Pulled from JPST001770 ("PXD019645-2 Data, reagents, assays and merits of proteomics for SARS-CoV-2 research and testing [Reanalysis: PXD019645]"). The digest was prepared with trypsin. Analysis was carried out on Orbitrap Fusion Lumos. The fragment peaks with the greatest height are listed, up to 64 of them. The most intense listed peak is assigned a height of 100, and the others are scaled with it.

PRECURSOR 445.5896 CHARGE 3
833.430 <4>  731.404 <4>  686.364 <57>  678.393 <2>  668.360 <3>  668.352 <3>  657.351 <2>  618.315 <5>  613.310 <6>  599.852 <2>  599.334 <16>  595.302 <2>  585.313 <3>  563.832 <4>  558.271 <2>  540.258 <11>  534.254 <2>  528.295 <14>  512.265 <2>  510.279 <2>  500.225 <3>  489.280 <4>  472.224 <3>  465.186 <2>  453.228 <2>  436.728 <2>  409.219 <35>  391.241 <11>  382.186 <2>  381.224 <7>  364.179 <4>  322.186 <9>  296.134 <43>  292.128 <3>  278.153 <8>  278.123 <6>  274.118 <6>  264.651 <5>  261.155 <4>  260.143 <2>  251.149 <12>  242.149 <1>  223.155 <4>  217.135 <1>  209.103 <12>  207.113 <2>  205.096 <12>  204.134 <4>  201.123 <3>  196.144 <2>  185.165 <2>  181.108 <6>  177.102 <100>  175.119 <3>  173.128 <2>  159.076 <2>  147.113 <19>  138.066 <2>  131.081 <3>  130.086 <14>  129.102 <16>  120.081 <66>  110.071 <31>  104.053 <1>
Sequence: HASLIRPLGEGGK
Certainty: 0.99
Next best: none in contention
Formula: C58H99N19O17 | Monoisotopic mass: 1333.7466 Da | Share of listed intensity explained: 33% | Order not shown by the fragments: H1-A2, I5-R6, P7-E10
Peak assignments:
833.430 <4>[unknown]  731.404 <4>[unknown]  686.364 <57>[unknown]  678.393 <2>[unknown]  668.360 <3>[unknown]  668.352 <3>[unknown]  657.351 <2>[y7]  618.315 <5>[unknown]  613.310 <6>[unknown]  599.852 <2>[unknown]  599.334 <16>[unknown]  595.302 <2>[unknown]  585.313 <3>[unknown]  563.832 <4>[y11(2+)]  558.271 <2>[unknown]  540.258 <11>[unknown]  534.254 <2>[unknown]  528.295 <14>[unknown]  512.265 <2>[unknown]  510.279 <2>[unknown]  500.225 <3>[unknown]  489.280 <4>[unknown]  472.224 <3>[unknown]  465.186 <2>[unknown]  453.228 <2>[unknown]  436.728 <2>[unknown]  409.219 <35>[b4]  391.241 <11>[unknown]  382.186 <2>[unknown]  381.224 <7>[a4]  364.179 <4>[unknown]  322.186 <9>[unknown]  296.134 <43>[b3]  292.128 <3>[unknown]  278.153 <8>[unknown]  278.123 <6>[b3-H2O]  274.118 <6>[unknown]  264.651 <5>[unknown]  261.155 <4>[y3]  260.143 <2>[unknown]  251.149 <12>[unknown]  242.149 <1>[unknown]  223.155 <4>[unknown]  217.135 <1>[unknown]  209.103 <12>[b2]  207.113 <2>[unknown]  205.096 <12>[unknown]  204.134 <4>[y2]  201.123 <3>[unknown]  196.144 <2>[unknown]  185.165 <2>[unknown]  181.108 <6>[a2]  177.102 <100>[unknown]  175.119 <3>[unknown]  173.128 <2>[unknown]  159.076 <2>[unknown]  147.113 <19>[y1]  138.066 <2>[unknown]  131.081 <3>[y3(2+)]  130.086 <14>[y1-NH3]  129.102 <16>[y1-H2O]  120.081 <66>[unknown]  110.071 <31>[H immonium]  104.053 <1>[unknown]
Apparently also in the isolation window: GFSAHLMK [z=2] - b2 205.096, y2 278.153, b3 292.128, b5 500.225, y4 528.295, y5 599.334, b6 613.310, y6 686.364, y7 833.430